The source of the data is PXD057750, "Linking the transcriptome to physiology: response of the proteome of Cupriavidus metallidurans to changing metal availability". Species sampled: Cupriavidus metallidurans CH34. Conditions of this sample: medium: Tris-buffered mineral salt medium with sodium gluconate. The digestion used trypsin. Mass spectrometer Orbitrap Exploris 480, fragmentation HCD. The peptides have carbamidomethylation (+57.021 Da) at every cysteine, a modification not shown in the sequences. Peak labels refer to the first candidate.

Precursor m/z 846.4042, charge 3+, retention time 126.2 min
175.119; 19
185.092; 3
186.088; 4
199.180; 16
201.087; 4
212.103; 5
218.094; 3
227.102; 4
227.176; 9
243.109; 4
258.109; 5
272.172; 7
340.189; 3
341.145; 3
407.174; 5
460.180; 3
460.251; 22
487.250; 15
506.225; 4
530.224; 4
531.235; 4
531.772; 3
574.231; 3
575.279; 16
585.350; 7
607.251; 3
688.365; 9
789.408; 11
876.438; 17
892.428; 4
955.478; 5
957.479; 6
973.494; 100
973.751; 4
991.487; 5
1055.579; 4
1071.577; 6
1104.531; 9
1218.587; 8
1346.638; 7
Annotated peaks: y1+ at 175.119, int(PS) at 185.092, int(AN) at 186.088, a2+ at 199.180, int(AE) at 201.087, b2+ at 227.176, int(GAN) at 243.109, int(AEG) at 258.109, int(VFC) at 407.174, y4+ at 460.251, y9++ at 487.250, y5+ at 575.279, y6+ at 688.365, y7+ at 789.408, y8+ at 876.438, b8+ at 892.428, y9-H2O+ at 955.478, y9+ at 973.494, b9+ at 991.487, y10+ at 1104.531, y11+ at 1218.587, y13+ at 1346.638
Interpretation: LLSN[+0.9840]GVFCVAEGANMPSTLDAVDR
Probability correct: 90%
Lower-ranked matches: n/a
Theoretical neutral mass: 2536.1938 Da
Mass error: -1.2 ppm
Matched intensity: 79%
Bond coverage: 13 of 23
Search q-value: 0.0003
Source protein: Glutamate dehydrogenase (gdhA, Q1LD03)
Organism: Cupriavidus metallidurans
Neutral mass: 2536.191 Da